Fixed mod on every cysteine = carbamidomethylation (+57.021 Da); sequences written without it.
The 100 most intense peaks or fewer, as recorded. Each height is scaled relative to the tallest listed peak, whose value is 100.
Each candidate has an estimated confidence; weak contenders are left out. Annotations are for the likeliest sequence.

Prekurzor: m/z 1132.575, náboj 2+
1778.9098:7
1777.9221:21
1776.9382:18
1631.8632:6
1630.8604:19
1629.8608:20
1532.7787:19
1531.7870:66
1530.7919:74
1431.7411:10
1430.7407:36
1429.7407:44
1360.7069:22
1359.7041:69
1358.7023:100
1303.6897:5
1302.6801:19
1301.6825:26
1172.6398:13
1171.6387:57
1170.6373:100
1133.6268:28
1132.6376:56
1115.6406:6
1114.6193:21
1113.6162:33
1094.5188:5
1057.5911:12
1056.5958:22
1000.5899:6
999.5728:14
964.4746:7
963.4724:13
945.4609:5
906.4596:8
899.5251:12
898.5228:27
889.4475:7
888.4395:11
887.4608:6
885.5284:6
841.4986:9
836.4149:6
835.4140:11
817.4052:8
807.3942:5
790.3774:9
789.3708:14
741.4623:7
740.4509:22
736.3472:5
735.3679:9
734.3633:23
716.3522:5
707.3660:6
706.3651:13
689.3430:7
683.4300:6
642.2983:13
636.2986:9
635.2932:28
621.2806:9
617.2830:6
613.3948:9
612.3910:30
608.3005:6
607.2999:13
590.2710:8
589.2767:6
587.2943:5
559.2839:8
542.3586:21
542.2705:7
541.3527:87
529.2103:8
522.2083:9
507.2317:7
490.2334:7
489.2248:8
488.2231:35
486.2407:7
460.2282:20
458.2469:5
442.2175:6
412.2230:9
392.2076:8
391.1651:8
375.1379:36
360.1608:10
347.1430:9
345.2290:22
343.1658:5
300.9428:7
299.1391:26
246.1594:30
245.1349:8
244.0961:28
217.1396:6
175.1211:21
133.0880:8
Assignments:
mz,ion
175.1211,y1
217.1396,internal MI-CO
244.0961,b3
245.1349,internal MI
246.1594,y2
345.2290,y3
347.1430,a4
360.1608,internal DMI
375.1379,b4
392.2076,internal MIF
460.2282,a5
488.2231,b5
489.2248,b5+i
507.2317,internal DMIF
541.3527,y5
542.3586,y5+i
607.2999,a6
608.3005,a6+i
612.3910,y6
613.3948,y6+i
617.2830,b6-H2O
635.2932,b6
636.2986,b6+i
683.4300,y7
706.3651,y17-H2O^2
716.3522,b7-H2O
734.3633,b7
735.3679,b7+i
740.4509,y8
817.4052,b8-H2O
835.4140,b8
836.4149,b8+i
841.4986,y9
888.4395,b9-H2O
889.4475,b9-H2O+i
898.5228,y10
899.5251,y10+i
906.4596,b9
945.4609,b10-H2O
963.4724,b10
964.4746,b10+i
999.5728,y11
1056.5958,y12
1057.5911,y12+i
1094.5188,b11
1113.6162,y13
1114.6193,y13+i
1170.6373,y14
1171.6387,y14+i
1172.6398,y14+2i
1301.6825,y15
1302.6801,y15+i
1303.6897,y15+2i
1358.7023,y16
1359.7041,y16+i
1360.7069,y16+2i
1429.7407,y17
1430.7407,y17+i
1431.7411,y17+2i
1530.7919,y18
1531.7870,y18+i
1532.7787,y18+2i
1629.8608,y19
1630.8604,y19+i
1631.8632,y19+2i
1776.9382,y20
Plausible peptides:
  GADMIFVTAGMGGGTGTGAAPVVAR | 99%
PTMs: none
Monoisotopic mass: 2263.1089 Da
Cleavages seen: 21 of 24
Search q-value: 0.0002
Protein match: Cell division protein FtsZ (ftsZ, A0AAW9K2R4)
Residues the ladder does not order: G1-D3, P21-V22

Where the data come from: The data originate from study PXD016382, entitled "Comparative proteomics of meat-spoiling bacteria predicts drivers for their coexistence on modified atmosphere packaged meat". Sample details: material: bacterial cells; medium: meat simulation medium; time: exponential growth phase. The protease used was trypsin. Mass spectrometer Q Exactive HF-X, fragmentation HCD.